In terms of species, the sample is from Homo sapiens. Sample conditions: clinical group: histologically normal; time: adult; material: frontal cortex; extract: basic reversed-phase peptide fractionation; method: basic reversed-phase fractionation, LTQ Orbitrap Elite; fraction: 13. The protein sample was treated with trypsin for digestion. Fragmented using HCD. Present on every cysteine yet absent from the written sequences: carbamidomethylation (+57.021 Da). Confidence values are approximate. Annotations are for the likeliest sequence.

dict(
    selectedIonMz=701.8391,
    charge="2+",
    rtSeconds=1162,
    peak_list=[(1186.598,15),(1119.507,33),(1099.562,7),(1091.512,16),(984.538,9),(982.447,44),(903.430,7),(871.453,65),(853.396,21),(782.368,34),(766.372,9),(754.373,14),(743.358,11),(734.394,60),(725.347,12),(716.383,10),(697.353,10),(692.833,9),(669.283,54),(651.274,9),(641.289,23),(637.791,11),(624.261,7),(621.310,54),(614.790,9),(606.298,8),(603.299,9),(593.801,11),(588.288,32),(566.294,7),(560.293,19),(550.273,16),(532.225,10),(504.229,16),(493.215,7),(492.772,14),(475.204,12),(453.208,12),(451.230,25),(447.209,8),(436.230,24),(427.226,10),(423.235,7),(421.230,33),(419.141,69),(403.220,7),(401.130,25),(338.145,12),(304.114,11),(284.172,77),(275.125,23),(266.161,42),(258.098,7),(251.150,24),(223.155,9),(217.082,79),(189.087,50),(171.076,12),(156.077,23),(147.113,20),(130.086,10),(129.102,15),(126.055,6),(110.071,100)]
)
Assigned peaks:
mz,ion
147.113,y_1 +K
284.172,y_2 +H
421.230,y_3 +H
550.273,y_4 +E
621.310,y_5 +A
734.394,y_6 +L
871.453,y_7 +H
436.230,y_7++
984.538,y_8 +I
492.772,y_8++
1099.562,y_9 +D
1186.598,y_10 +S
593.801,y_10++
217.082,b_2 +SE
304.114,b_3 +S
419.141,b_4 +D
532.225,b_5 +I
669.283,b_6 +H
782.368,b_7 +L
982.447,b_9 +AE
1119.507,b_10 +H
129.102,y_1-H2O
130.086,y_1-NH3
266.161,y_2-H2O
403.220,y_3-H2O
603.299,y_5-H2O
716.383,y_6-H2O
427.226,y_7-H2O++
401.130,b_4-H2O
651.274,b_6-H2O
189.087,a_2
504.229,a_5
641.289,a_6
754.373,a_7
1091.512,a_10
692.833,p-H2O++
223.155,internal IH-CO
251.150,internal IH
275.125,internal HH
338.145,internal AEH
451.230,internal HLAE
453.208,internal SDIH
475.204,internal AEHH
110.071,H immonium
Likeliest peptide: SESDIHLAEHHK 99%
Modifications: none
Mass error: -0.0 ppm
Intensity explained: 84%
Bond coverage: 10 of 11
Taxon: Homo sapiens
Observed mass: 1401.664 Da
Residues whose order the peaks leave open: S1-E2